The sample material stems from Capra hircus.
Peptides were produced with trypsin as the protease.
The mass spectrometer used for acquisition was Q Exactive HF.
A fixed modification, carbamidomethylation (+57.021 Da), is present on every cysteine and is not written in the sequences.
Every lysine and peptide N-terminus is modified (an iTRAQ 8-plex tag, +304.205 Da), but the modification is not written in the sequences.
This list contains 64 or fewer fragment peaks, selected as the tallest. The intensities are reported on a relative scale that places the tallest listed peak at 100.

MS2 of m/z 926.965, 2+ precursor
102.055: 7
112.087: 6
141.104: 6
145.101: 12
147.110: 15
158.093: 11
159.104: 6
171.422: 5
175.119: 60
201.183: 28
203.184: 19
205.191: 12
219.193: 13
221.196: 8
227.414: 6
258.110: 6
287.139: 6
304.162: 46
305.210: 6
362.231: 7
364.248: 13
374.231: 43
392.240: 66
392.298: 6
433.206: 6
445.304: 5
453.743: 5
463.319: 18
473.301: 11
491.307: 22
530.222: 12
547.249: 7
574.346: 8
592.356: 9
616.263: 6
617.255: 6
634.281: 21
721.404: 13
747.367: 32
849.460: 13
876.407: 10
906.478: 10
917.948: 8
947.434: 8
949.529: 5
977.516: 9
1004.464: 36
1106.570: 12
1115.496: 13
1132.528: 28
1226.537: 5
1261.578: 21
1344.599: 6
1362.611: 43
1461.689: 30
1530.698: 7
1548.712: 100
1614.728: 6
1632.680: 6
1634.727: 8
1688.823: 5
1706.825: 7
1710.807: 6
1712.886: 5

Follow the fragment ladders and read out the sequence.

The 2+ precursor at m/z 926.965 corresponds to a neutral mass of 1851.915 Da.

y fragments, read from the C-terminus, starting with one water and one proton (19.018):
y1 175.119: +156.101 = R
y2 304.162: +129.043 = E
y3 433.206: +129.044 = E
y4 547.249: +114.043 = N
y5 634.281: +87.032 = S
y6 747.367: +113.086 = L/I
y7 876.407: +129.040 = E
y8 947.434: +71.027 = A
y9 1004.464: +57.030 = G
y10 1132.528: +128.064 = Q
y11 1261.578: +129.050 = E
y12 1362.611: +101.033 = T
y13 1461.689: +99.078 = V
Step from the last y ion to MH+: 391.23 = S with the terminal +304.21

From a start of one proton (1.007), the b ions read from the N-terminal end:
b1 392.240: +391.233 = S with the terminal +304.21
b2 491.307: +99.067 = V
b3 592.356: +101.049 = T
b4 721.404: +129.048 = E
b5 849.460: +128.056 = Q
b6 906.478: +57.018 = G
b7 977.516: +71.038 = A
b8 1106.570: +129.054 = E

The matched sequence, SVTEQGAELSNEER, has a theoretical mass of 1851.912 Da. Telling L from I takes more than these masses.

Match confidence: 0.99
What each peak is:
E immonium 102.055
R-NH3 immonium 112.087
y1-NH3+ 158.093
y1+ 175.119
int EQ 258.110
y2-NH3+ 287.139
y2+ 304.162
a1+ 364.248
b1+ 392.240
y3+ 433.206
a2+ 463.319
b2-H2O+ 473.301
b2+ 491.307
y4-NH3+ 530.222
y4+ 547.249
b3-H2O+ 574.346
b3+ 592.356
y5-H2O+ 616.263
y5-NH3+ 617.255
y5+ 634.281
b4+ 721.404
y6+ 747.367
b5+ 849.460
y7+ 876.407
b6+ 906.478
p-H2O++ 917.948
y8+ 947.434
a7+ 949.529
b7+ 977.516
y9+ 1004.464
b8+ 1106.570
y10-NH3+ 1115.496
y10+ 1132.528
y11+ 1261.578
y12-H2O+ 1344.599
y12+ 1362.611
y13+ 1461.689